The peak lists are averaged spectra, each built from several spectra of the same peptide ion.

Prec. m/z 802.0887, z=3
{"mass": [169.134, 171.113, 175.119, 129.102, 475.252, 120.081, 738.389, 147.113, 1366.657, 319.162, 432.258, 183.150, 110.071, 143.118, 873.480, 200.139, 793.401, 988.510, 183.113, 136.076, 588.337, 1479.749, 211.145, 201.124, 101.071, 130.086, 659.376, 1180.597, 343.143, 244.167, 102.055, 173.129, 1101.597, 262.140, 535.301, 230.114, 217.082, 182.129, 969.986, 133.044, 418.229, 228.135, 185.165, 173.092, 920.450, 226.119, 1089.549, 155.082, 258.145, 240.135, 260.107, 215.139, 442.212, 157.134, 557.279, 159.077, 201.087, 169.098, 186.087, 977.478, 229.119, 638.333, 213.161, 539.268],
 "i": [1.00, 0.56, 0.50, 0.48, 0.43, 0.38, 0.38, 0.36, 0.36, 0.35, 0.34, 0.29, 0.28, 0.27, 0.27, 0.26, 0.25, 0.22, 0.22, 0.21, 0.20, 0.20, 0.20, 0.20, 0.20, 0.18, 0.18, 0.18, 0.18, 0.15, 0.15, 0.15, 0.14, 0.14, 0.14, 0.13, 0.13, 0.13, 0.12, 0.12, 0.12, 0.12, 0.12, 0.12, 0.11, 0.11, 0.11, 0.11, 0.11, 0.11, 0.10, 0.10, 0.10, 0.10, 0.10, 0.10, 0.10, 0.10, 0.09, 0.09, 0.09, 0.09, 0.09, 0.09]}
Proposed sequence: LGVPVVC[Carbamidomethyl]TVIGEGGSGGALAIGVGDK with a sodium ion in place of a proton (+21.982 Da); the site is not settled - very high
Protein match: Acetyl-coenzyme A carboxylase carboxyl transferase subunit alpha (accA, P0ABD5)
Residues: 191-216
Organism: Escherichia coli
Annotation: 171.11 (b2), 129.10 (y1-H2O), 475.25 (y5), 147.11 (y1), 1366.66 (y16), 319.16 (y3), 143.12 (a2), 588.34 (y6), 1479.75 (y17), 130.09 (y1-NH3), 659.38 (y7), 1101.60 (y13), 262.14 (y2), 969.99 (y21++), 133.04 (imm. C(cam)), 418.23 (y4), 920.45 (y20++), 557.28 (PVVC[Carbamidomethyl]T internal), 186.09 (GGA internal)

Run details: Sample organism: Escherichia coli. Fragmentation was done with HCD.